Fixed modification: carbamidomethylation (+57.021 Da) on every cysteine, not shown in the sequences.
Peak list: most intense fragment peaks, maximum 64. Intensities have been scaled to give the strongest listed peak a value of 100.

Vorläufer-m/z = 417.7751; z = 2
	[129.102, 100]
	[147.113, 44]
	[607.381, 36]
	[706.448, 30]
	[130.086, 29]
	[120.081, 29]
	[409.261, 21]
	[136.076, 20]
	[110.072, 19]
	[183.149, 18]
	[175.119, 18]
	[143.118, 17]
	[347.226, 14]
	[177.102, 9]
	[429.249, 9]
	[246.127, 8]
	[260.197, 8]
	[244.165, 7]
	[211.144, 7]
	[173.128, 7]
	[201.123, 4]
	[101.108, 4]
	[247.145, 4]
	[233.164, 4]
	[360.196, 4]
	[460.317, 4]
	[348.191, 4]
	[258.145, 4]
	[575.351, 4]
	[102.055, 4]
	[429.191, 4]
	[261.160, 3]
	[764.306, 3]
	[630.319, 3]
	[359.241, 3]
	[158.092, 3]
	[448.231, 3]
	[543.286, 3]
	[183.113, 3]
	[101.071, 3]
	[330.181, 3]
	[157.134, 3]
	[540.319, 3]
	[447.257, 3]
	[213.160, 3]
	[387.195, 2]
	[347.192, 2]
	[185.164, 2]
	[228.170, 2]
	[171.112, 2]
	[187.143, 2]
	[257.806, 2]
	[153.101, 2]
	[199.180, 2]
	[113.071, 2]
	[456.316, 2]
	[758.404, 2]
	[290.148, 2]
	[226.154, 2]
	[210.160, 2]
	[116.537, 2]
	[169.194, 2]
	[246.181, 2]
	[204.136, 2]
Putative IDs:
1. KVFLSIK [99%]
Molecular formula: C41H71N9O9 | Precursor error: -2.2 ppm | Explained intensity: 64% | Bonds covered: 6 of 6 | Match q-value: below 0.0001 | Species: Mus musculus | Residues whose order the peaks leave open: none
Interpreted peaks:
mz,ion
101.108,a1
120.081,immonium F
129.102,y1-H2O
130.086,y1-NH3
147.113,y1
173.128,int(LS-CO)
183.113,int(LS-H2O)
201.123,int(LS)
210.160,b2-H2O
211.144,b2-NH3
228.170,b2
233.164,int(FL-CO)
247.145,int(VF)
260.197,y2
261.160,int(FL)
330.181,int(FLS-H2O)
347.226,y3
348.191,int(FLS)
409.261,precursor-NH3 2+
447.257,int(VFLS)
460.317,y4
575.351,b5
607.381,y5
706.448,y6

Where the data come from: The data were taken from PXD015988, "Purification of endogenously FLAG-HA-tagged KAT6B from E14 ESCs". Organism(s): Mus musculus. Experimental condition: strain: E14 embryonic stem cells; material: nuclear extract; genotype: endogenous N-terminal FLAG-HA-tagged Kat6b; treatment: FLAG affinity purification, bait KAT6B; extract: anti-FLAG pull-down eluate, in-gel trypsin digest. The sample was digested using trypsin. Acquisition: HCD on Orbitrap Fusion Lumos.